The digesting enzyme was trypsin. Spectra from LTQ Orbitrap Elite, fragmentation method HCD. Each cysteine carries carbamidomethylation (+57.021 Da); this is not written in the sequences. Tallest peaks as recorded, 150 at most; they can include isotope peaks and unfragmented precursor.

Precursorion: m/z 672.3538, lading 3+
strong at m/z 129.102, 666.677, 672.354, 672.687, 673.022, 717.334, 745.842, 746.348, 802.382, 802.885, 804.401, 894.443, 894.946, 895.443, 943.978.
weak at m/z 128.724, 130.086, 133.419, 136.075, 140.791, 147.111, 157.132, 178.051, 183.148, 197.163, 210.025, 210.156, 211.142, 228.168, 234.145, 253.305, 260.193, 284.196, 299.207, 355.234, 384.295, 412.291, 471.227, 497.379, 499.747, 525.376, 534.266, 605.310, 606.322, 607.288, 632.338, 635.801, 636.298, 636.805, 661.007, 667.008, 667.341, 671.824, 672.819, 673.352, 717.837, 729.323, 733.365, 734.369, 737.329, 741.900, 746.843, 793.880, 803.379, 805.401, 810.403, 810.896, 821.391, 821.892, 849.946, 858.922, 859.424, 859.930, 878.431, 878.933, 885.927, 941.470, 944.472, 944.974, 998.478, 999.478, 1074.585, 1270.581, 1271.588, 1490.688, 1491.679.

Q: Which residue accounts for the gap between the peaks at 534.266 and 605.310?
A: gap=71.044; residue=alanine (A); residue mass=71.037

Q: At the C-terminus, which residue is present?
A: K = lysine.

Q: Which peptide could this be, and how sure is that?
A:
1. KVAIIGYGSQGHAQACNLK (prob. 99%)

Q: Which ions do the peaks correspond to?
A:
mz,ion
147.111,y1
260.193,y2
534.266,y4
605.310,y5
733.365,y6
804.401,y7
941.470,y8
471.227,y8^2
998.478,y9
499.747,y9^2
607.288,y11^2
1270.581,y12
635.801,y12^2
717.334,y13^2
1490.688,y14
745.842,y14^2
802.382,y15^2
858.922,y16^2
894.443,y17^2
943.978,y18^2
228.168,b2
299.207,b3
412.291,b4
525.376,b5
1074.585,b11
606.322,b12^2
878.431,b17^2
129.102,y1-H2O
130.086,y1-NH3
737.329,y14-NH3^2
793.880,y15-NH3^2
885.927,y17-NH3^2
210.156,b2-H2O
211.142,b2-NH3
384.295,a4
497.379,a5
666.677,p-NH3^3
672.354,p^3
284.196,internal VAI
355.234,internal AIIG
136.075,imm(Y)
636.298,y12^2 isotope
636.805,y12^2 2nd isotope
667.008,p-NH3^3 isotope
667.341,p-NH3^3 2nd isotope
672.687,p^3 isotope
673.022,p^3 2nd isotope
673.352,p^3 3rd isotope
717.837,y13^2 isotope
734.369,y6 isotope
746.348,y14^2 isotope
746.843,y14^2 2nd isotope
802.885,y15^2 isotope
805.401,y7 isotope
859.424,y16^2 isotope
859.930,y16^2 2nd isotope
878.933,b17^2 isotope
894.946,y17^2 isotope
895.443,y17^2 2nd isotope
944.472,y18^2 isotope
944.974,y18^2 2nd isotope
999.478,y9 isotope
1271.588,y12 isotope
1491.679,y14 isotope